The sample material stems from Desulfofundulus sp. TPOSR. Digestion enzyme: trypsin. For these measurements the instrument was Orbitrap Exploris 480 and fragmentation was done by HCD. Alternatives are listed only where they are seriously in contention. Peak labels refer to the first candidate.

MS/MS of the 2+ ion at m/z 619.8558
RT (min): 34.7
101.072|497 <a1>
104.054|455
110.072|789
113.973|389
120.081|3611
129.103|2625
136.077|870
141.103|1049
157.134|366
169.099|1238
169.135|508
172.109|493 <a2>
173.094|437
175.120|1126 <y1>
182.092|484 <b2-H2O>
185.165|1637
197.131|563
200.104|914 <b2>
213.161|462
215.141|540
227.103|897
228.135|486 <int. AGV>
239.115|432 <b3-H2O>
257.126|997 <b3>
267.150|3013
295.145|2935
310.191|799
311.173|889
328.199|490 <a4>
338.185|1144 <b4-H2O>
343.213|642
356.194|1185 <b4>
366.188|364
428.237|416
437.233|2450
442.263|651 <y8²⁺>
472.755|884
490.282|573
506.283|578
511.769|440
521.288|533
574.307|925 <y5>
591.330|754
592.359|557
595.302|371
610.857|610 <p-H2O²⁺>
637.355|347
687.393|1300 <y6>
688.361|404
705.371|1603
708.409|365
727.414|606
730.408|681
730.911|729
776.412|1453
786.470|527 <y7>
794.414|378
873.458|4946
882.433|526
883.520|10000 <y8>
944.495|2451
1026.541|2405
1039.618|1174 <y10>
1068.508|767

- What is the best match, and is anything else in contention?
  QAGVPVLGWVGR - firm, 99%

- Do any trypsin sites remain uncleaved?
  No.